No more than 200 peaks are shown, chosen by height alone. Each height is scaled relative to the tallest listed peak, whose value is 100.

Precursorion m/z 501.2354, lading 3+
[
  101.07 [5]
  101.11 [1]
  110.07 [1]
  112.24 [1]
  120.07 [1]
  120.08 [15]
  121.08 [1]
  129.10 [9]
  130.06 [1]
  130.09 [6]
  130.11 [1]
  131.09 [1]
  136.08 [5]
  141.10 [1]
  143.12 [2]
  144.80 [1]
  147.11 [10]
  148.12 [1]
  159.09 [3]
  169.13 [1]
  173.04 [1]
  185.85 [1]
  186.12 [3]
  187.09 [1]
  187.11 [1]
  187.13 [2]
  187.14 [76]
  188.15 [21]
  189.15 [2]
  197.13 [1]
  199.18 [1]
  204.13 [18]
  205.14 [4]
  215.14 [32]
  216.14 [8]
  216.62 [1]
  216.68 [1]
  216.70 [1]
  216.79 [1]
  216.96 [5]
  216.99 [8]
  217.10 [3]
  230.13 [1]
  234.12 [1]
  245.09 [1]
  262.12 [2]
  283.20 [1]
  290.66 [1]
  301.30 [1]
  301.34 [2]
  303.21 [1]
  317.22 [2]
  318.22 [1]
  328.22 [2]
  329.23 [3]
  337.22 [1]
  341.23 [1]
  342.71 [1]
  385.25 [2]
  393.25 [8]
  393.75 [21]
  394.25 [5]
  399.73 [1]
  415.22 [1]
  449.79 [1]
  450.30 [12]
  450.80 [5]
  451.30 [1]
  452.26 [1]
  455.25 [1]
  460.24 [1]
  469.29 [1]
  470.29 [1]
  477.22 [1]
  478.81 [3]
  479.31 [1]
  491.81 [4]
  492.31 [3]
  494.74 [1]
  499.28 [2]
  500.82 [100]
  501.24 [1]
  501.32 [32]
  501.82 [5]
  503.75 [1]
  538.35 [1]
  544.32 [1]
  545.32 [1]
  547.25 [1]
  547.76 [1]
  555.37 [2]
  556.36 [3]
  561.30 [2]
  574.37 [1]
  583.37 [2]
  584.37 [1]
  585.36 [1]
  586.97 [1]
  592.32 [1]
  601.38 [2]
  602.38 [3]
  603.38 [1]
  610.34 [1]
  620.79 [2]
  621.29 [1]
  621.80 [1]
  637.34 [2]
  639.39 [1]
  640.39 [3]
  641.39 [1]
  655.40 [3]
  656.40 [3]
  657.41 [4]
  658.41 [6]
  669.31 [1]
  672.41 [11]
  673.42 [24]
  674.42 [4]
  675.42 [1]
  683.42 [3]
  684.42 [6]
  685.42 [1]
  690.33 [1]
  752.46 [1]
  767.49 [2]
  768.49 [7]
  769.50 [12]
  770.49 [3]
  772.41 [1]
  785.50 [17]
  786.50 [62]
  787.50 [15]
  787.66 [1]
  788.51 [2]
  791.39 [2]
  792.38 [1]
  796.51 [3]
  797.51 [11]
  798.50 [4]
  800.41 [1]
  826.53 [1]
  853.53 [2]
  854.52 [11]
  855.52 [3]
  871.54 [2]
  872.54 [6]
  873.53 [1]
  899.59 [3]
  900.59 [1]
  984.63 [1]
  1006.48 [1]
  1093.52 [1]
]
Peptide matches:
* FNFSSQTEEERK (90%)
Theoretical neutral mass: 1500.6845 Da
Mass error: -0.1 ppm
Matched intensity: 9%
Bonds covered: 9 of 11
Protein: Na(+)/citrate cotransporter (Slc13a5, Q67BT3)
Location: 381-392
Order not shown by the fragments: F1-N2
Interpreted peaks:
y1: 147.11
y2: 303.21
y4: 561.30
y5: 690.33
y6: 791.39
y7++: 460.24
y8: 1006.48
y8++: 503.75
y9: 1093.52
y9++: 547.25
y10++: 620.79
b2: 262.12
y1-H2O: 129.10
y1-NH3: 130.09
y3-NH3: 415.22
y8-H2O++: 494.74
y11-NH3++: 669.31
b2-NH3: 245.09
a2: 234.12
imm Q: 101.07
imm K: 101.11
imm F: 120.08
imm F 13C: 121.08
y1-H2O 13C: 130.11
y1-NH3 13C: 131.09
y1 13C: 148.12
y9++ 13C: 547.76
Probable second peptide in the scan: TLLARQIGK (2+), giving y2 204.13, b2 215.14, y3 317.22, b3 328.22, y5 601.38, y6 672.41, b6 683.42, y7 785.50, b7 796.51, b8 853.53

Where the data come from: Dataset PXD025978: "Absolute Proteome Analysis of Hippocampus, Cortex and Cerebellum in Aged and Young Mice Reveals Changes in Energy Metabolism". The sample material stems from Mus musculus. Recorded for this sample: strain: C57BL/10J; extract: SDS lysate, MED FASP LysC and trypsin digest. The digestion used trypsin. For these measurements the instrument was Q Exactive HF and fragmentation was done by HCD.